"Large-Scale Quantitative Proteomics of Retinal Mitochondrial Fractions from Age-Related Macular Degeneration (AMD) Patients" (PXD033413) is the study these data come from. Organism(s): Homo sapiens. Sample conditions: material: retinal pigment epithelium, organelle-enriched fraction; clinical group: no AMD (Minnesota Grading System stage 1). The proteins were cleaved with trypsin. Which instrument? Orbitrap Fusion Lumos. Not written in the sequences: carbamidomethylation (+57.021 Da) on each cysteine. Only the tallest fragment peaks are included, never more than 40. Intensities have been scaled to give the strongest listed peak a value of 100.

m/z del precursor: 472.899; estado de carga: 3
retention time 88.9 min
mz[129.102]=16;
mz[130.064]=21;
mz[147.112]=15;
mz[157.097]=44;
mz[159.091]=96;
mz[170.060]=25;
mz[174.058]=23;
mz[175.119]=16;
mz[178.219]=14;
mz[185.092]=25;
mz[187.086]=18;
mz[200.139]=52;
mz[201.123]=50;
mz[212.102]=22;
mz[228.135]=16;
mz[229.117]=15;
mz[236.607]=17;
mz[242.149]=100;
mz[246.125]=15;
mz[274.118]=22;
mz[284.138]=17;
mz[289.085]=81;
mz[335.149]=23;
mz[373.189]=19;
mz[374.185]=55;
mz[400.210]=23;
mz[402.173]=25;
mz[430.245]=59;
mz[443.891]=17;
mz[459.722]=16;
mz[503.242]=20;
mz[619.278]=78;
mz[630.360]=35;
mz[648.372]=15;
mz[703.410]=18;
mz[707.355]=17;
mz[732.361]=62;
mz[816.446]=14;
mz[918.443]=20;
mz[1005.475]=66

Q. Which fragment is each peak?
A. immonium W (159.091), y4 (619.278), y7 (1005.475), y5 (732.361), a2 (157.097), b2 (185.092), y2 (335.149), y7^2 (503.242), y6 (918.443), y10^3 (443.891), y3^2 (236.607), y6^2 (459.722), y1 (175.119)

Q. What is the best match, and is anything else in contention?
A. SPNISWLFHCR - 0.99